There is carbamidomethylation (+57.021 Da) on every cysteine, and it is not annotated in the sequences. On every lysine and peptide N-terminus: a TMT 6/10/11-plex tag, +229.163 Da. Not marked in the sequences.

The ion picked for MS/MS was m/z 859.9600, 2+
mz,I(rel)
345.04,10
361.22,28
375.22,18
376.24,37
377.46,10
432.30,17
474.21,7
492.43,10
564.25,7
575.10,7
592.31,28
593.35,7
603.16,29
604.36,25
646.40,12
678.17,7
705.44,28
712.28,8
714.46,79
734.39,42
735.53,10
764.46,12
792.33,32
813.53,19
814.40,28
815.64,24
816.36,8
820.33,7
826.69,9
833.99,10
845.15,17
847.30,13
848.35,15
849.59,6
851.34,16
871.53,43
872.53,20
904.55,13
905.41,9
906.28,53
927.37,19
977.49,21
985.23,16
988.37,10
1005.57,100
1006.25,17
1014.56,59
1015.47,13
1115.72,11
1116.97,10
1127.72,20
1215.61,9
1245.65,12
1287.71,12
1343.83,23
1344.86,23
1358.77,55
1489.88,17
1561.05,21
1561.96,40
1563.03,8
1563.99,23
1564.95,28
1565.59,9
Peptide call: MACLSNVPIESLR - 0.99
Calculated mass: 1717.9058 Da
Error: -0.2 ppm
Intensity explained: 42%
Bond coverage: 9 of 12
Protein match: HECT domain E3 ubiquitin protein ligase 4 (Hectd4, E9Q2E4)
Position in protein: 3925-3937
Identified fragments:
| m/z | ion |
|---|---|
| 375.22 | y3 |
| 714.46 | y6 |
| 813.53 | y7 |
| 1014.56 | y9 |
| 1127.72 | y10 |
| 1287.71 | y11 |
| 1358.77 | y12 |
| 361.22 | b1 |
| 432.30 | b2 |
| 592.31 | b3 |
| 705.44 | b4 |
| 792.33 | b5 |
| 1005.57 | b7 |
| 1215.61 | b9 |
| 1344.86 | b10 |
| 564.25 | a3 |
| 764.46 | a5 |
| 593.35 | b3 13C |
| 1015.47 | y9 13C |

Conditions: Species listed for the study: Homo sapiens and Mus musculus. Sample details: material: sorted blood reticulocytes; method: TMT multiplexed, SPS-MS3 with FAIMS; fraction: BPRP fraction 10. The proteins were cleaved with trypsin. These are CID spectra. Fragments were measured at unit resolution, so match them within 0.5 m/z.